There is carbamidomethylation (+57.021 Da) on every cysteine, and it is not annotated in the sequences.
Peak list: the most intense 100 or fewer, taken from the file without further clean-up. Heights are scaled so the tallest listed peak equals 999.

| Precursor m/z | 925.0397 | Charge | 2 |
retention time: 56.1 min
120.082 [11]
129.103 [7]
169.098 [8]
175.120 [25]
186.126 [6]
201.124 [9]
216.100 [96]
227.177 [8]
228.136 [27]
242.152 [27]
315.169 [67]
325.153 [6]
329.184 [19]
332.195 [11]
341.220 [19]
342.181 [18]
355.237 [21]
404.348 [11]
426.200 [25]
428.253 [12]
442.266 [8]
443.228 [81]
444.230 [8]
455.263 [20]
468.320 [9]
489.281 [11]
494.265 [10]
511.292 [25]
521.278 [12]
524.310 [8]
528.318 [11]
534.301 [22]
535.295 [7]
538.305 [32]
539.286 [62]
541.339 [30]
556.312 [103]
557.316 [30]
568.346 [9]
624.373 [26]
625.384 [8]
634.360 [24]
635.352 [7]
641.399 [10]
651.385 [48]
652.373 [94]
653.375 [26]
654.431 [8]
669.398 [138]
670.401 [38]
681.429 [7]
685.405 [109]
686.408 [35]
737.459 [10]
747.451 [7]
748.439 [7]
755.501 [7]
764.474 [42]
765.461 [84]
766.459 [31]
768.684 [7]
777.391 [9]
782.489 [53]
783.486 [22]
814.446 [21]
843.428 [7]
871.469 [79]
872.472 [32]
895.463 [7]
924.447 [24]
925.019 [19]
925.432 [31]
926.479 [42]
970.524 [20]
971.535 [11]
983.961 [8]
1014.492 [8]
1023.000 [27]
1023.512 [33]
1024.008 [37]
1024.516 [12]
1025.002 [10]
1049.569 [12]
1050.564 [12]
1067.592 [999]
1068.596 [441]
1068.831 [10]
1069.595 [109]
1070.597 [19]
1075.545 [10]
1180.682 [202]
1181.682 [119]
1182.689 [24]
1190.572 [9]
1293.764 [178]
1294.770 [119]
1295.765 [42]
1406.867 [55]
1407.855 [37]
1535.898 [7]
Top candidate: TNVQILLPVGEPVTNVR [99%]
PTMs: none; Error: +9.7 ppm; Explained intensity: 84%; Cleavages seen: 11 of 16; Protein match: F-BAR domain only protein 1 (FCHO1, O14526); Species: Homo sapiens; Neutral mass: 1848.065 Da; Order not fixed by the main ion series: T1-N2, P8-V9, P12-V13, T14-V16
Assignments: 1067.592 -> y10, 1068.596 -> y10 M+1, 1180.682 -> y11, 1293.764 -> y12, 669.398 -> b6, 1294.770 -> y12 M+1, 1181.682 -> y11 M+1, 1069.595 -> y10 M+2, 685.405 -> y6, 556.312 -> b5, 216.100 -> b2, 652.373 -> b6-17, 765.461 -> b7-17, 443.228 -> b4, 871.469 -> y8, 315.169 -> b3, 539.286 -> b5-17, 782.489 -> b7, 651.385 -> b6-18, 1295.765 -> y12 M+2, 764.474 -> b7-18, 670.401 -> b6 M+1, 686.408 -> y6 M+1, 538.305 -> b5-18, 872.472 -> y8 M+1, 766.459 -> b7-17 M+1, 557.316 -> b5 M+1, 242.152 -> internal-QI, 228.136 -> internal-VQ, 653.375 -> b6-17 M+1, 175.120 -> y1, 511.292 -> internal-PVTNV, 426.200 -> b4-17, 1182.689 -> y11 M+2, 534.301 -> y10^2, 783.486 -> b7 M+1, 355.237 -> internal-QIL, 814.446 -> y7, 455.263 -> internal-NVQI, 1070.597 -> y10 M+3, 341.220 -> internal-VQI, 342.181 -> internal-NVQ, 1050.564 -> y10-17, 528.318 -> a5, 489.281 -> y4, 641.399 -> a6, 201.124 -> internal-VT, 468.320 -> internal-QILL, 444.230 -> b4 M+1, 227.177 -> internal-IL

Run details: The analysed material came from Homo sapiens. Fragment ions were generated by HCD.